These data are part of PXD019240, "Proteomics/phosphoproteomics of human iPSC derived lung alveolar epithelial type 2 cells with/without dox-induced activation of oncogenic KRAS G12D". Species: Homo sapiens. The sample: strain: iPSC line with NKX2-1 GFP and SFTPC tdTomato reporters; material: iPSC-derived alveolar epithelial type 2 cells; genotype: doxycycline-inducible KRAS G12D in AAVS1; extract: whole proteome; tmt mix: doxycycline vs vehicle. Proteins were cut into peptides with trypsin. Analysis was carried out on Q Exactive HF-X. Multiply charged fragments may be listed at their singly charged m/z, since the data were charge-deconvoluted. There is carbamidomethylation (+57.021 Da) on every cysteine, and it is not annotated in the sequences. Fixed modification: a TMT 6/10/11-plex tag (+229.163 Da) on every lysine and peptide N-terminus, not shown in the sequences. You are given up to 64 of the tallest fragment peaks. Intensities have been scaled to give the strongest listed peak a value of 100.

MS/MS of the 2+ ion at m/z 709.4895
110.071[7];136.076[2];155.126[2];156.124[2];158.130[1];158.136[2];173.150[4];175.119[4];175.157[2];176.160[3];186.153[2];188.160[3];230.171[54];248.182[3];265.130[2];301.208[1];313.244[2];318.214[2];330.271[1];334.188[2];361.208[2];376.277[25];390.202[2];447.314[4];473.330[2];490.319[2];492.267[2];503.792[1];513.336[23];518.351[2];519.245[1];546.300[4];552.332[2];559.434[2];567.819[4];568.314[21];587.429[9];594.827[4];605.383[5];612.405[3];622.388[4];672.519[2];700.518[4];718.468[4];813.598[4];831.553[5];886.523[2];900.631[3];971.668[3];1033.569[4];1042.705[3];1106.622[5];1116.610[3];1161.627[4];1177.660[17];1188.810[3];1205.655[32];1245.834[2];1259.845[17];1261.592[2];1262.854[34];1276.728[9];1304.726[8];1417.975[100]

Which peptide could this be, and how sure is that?
KLLSAAK (very high)

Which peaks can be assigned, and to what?
p+: 1417.975
tag ion: 230.171
y1+: 376.277
b1+: 587.429
y4+: 605.383
y6+: 831.553
b3+: 813.598
b2+: 700.518
y2+: 447.314
y5+: 718.468
b5+: 971.668
b4+: 900.631
b6+: 1042.705
y3+: 518.351
a1+: 559.434
a2+: 672.519

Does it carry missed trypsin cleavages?
After K1; 1 in total.

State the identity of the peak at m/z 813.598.
That peak, m/z 813.598, is b3+: the first 3 residues (KLL), charge 1+.